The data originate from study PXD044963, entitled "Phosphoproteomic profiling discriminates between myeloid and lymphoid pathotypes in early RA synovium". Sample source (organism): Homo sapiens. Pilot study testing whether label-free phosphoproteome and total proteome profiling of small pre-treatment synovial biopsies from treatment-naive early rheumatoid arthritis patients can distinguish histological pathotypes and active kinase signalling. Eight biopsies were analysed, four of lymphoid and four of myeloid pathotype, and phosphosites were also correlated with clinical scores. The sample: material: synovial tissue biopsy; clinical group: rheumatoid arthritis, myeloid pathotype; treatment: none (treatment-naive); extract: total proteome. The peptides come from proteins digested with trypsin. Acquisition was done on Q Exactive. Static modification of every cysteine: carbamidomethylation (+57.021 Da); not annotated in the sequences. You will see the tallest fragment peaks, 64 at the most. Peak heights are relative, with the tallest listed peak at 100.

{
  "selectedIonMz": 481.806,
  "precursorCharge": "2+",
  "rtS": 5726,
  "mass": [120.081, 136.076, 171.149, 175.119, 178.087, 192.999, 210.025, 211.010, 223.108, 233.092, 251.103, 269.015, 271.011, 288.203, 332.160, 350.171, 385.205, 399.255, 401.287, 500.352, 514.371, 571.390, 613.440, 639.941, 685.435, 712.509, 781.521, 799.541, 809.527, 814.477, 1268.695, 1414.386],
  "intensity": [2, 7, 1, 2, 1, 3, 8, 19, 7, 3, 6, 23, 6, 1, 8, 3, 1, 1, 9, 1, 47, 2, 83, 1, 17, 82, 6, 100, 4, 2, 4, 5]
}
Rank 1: YSVVLLLR, 0.99
Formula: C46H79N11O11 | Intensity explained: 76% | Bonds covered: 7 of 7 | Peptide ends: one end was not made by the enzyme | Residues whose order the peaks leave open: none
Labelled peaks: 175.119: y1, 288.203: y2, 401.287: y3, 514.371: y4, 613.440: y5, 712.509: y6, 799.541: y7, 251.103: b2, 350.171: b3, 233.092: b2-H2O, 332.160: b3-H2O, 223.108: a2, 136.076: Imm-Y